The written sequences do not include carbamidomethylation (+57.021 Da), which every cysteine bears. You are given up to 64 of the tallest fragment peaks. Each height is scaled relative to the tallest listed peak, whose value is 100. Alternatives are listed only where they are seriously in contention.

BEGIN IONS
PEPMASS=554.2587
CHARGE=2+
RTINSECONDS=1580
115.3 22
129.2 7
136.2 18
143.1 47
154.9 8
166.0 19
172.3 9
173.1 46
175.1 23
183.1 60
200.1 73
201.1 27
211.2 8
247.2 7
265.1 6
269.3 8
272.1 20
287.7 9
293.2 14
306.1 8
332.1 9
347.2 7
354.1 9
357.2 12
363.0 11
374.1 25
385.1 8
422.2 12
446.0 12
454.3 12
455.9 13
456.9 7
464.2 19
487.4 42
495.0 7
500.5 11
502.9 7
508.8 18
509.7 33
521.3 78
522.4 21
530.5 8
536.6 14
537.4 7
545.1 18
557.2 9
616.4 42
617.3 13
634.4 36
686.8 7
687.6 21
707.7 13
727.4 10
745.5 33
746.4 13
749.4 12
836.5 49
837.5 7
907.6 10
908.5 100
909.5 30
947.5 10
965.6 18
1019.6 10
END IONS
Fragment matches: y5 = 521.3, y8 = 836.5, b2 = 143.1, y6 = 634.4, y1 = 175.1, a2 = 115.3, y5 13C = 522.4, b3 = 272.1, y4 = 464.2, y9 = 965.6, y7 = 749.4, y2 = 306.1, y8 13C = 837.5
Possible sequences:
  AAESDLGGTMR [high, 99%]
Elemental formula: C43H74N14O18S | Bond coverage: 8 of 10 | From protein: CTP synthase (pyrG, B7KUU9) | Measured neutral mass: 1106.503 Da

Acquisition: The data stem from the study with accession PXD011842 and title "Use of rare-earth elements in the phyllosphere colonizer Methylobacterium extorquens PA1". organism=Methylorubrum extorquens PA1. Recorded for this sample: strain: PA1; material: bacterial cells; setting: in planta (Arabidopsis thaliana phyllosphere). The digest was prepared with trypsin. The peptide ions were fragmented by HCD; the mass spectrometer was Orbitrap Fusion. MS2 resolution: low (0.5 m/z tolerance).